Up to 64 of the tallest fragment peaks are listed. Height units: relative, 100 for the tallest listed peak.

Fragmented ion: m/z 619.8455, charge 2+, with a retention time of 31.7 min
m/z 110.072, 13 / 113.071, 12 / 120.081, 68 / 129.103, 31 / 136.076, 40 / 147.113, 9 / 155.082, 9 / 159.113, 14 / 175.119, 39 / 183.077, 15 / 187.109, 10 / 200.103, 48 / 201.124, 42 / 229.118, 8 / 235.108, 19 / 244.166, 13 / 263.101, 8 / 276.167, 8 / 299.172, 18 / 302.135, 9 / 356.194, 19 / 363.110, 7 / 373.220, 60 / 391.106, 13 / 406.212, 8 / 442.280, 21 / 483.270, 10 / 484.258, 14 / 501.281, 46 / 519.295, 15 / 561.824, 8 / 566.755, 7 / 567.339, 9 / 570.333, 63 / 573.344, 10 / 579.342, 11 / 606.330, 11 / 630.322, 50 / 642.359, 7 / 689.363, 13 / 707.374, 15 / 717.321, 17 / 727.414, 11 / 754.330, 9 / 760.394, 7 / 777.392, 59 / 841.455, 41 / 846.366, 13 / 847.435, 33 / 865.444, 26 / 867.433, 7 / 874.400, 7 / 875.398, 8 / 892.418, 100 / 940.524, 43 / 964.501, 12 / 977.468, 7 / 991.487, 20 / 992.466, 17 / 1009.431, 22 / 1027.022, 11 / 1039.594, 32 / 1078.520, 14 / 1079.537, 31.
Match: AQVVND[Carbamidomethyl]LPIGR
Certainty: 75%
Next best: none of these [25%]
Precursor neutral mass: 1237.676 Da
Assignments: y(1) at 175.119 | b(2)-NH3 at 183.077 | b(2) at 200.103 | b(3) at 299.172 | y(4) at 442.280 | y(6) at 727.414 | y(7) at 841.455 | y(8) at 940.524 | y(9) at 1039.594

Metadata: The proteins underwent trypsin digestion. MS2 spectra: HCD, acquired on Orbitrap Fusion Lumos.